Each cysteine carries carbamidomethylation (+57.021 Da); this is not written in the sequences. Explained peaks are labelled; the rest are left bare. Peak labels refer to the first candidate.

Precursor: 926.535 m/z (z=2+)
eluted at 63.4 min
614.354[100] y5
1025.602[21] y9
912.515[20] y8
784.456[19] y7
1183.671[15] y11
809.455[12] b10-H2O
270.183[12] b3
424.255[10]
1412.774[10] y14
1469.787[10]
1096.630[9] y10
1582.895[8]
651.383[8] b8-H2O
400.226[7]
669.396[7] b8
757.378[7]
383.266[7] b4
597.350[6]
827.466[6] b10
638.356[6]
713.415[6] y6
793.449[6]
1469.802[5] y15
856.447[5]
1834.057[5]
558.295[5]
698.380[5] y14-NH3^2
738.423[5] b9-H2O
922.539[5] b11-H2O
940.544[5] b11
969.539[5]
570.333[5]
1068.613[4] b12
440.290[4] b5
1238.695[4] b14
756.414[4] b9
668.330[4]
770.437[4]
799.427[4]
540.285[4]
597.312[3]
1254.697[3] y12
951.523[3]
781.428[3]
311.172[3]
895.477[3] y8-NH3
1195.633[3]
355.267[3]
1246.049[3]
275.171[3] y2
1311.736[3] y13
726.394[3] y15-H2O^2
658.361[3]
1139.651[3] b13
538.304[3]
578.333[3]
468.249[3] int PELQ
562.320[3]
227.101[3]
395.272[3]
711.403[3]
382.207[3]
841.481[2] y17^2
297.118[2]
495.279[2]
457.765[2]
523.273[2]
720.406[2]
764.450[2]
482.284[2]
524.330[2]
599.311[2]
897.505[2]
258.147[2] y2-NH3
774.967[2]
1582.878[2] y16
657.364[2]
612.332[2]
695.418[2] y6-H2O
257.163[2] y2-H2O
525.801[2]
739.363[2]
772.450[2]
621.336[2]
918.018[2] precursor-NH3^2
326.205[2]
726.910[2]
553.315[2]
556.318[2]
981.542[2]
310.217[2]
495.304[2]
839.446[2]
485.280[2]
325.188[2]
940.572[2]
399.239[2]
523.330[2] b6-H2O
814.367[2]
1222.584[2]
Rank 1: VAVIGTGASAIQAVPELQK
Estimated confidence: 50%
Other candidates: VAVIGTGASAIQAVPEIQK (50%)
Precursor neutral mass: 1851.055 Da

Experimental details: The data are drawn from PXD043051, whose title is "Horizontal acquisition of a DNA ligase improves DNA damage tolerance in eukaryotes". The sample was obtained from Adineta vaga. Recorded for this sample: material: whole animal soluble protein extract. Protein cleavage by trypsin. Instrument | timsTOF Pro.